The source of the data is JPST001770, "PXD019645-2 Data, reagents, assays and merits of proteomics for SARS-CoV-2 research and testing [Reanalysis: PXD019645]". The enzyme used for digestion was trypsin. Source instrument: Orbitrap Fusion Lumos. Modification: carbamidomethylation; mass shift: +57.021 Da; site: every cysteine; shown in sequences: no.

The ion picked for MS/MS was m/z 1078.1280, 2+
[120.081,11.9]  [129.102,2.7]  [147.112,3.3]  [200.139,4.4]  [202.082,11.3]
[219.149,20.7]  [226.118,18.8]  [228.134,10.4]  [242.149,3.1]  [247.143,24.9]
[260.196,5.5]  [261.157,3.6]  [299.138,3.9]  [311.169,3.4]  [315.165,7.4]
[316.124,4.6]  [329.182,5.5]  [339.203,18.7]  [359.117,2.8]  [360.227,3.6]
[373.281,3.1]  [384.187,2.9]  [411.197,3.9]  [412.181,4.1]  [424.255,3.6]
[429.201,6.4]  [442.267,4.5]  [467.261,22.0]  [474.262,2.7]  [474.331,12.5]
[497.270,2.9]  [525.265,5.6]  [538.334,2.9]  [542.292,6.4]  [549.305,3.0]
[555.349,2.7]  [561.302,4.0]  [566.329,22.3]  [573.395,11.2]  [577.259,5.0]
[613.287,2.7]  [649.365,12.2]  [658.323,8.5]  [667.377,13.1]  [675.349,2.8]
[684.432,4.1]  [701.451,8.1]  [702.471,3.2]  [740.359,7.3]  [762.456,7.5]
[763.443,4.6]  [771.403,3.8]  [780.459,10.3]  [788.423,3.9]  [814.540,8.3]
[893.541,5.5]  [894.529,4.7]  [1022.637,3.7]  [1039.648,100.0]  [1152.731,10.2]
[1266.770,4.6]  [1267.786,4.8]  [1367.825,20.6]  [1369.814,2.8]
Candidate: FVLNSNITNIPQIQVTLLK [99%]
Molecular formula: C99H167N25O28
Calculated mass: 2154.2412 Da
Precursor mass error: +0.1 ppm
Share of listed intensity explained: 78%
Backbone bonds with an ion: 16 of 18
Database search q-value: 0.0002
Stretches of unproven order: F1-V2, P11-Q12
Fragment matches: 147.112 = y1+ +K; 260.196 = y2+ +L; 373.281 = y3+ +L; 474.331 = y4+ +T; 573.395 = y5+ +V; 701.451 = y6+ +Q; 814.540 = y7+ +I; 1039.648 = y9+ +PQ; 1152.731 = y10+ +I; 1266.770 = y11+ +N; 1367.825 = y12+ +T; 247.143 = b2+ +FV; 360.227 = b3+ +L; 474.262 = b4+ +N; 561.302 = b5+ +S; 675.349 = b6+ +N; 788.423 = b7+ +I; 129.102 = y1-H2O+; 684.432 = y6-NH3+; 1022.637 = y9-NH3+; 658.323 = b6-NH3+; 771.403 = b7-NH3+; 219.149 = a2+; 200.139 = int LN-CO; 202.082 = int NS; 226.118 = int PQ; 228.134 = int LN; 242.149 = int QI; 311.169 = int NIT-H2O; 315.165 = int LNS; 316.124 = int NSN; 329.182 = int NIT; 339.203 = int IPQ; 442.267 = int ITNI; 467.261 = int PQIQ; 566.329 = int PQIQV; 667.377 = int PQIQVT; 120.081 = F immonium